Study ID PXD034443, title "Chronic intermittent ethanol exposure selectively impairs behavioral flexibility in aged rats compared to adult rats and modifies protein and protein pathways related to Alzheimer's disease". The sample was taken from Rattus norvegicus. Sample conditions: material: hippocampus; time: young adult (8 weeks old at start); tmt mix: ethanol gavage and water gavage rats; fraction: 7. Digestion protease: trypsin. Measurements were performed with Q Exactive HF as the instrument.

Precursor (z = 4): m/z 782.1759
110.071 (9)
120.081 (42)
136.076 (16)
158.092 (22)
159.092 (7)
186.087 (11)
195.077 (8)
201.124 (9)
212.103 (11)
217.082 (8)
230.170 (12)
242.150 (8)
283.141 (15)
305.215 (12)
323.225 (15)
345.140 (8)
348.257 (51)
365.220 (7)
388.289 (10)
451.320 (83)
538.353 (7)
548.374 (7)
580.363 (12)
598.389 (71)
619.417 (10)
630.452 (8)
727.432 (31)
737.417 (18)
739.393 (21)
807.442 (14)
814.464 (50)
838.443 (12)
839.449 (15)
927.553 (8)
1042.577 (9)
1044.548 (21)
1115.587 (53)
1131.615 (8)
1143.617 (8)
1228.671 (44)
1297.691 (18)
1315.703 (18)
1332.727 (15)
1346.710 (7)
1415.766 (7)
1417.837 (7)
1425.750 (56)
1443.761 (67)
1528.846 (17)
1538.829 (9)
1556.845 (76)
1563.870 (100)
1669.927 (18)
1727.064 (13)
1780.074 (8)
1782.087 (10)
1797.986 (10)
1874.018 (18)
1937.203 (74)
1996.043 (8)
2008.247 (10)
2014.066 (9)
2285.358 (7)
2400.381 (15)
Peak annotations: Imm-H at 110.071; Imm-F at 120.081; a2 at 158.092; b2 at 186.087; int AVA at 242.150; b3 at 283.141; cleaved tag at 305.215; int QTD at 345.140; int PPAV at 365.220; y1 at 451.320; y2 at 598.389; y3 at 727.432; y4 at 814.464; y5 at 927.553; y6 at 1042.577; y7 at 1143.617
Proposed sequence: NAPPAVAAAVTHEAISQLLQTDLSEFK[+304.2071] (good)
Formula: C133[13C]7H226N34[15N]2O44 | Monoisotopic mass: 3124.6729 Da | Intensity explained: 28% | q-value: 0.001 | Protein: Protein phosphatase 1F (Ppm1f, Q9WVR7) | Taxon: Rattus norvegicus | Precursor neutral mass: 3124.674 Da | Residues the ladder does not order: N1-A2, P4-Q20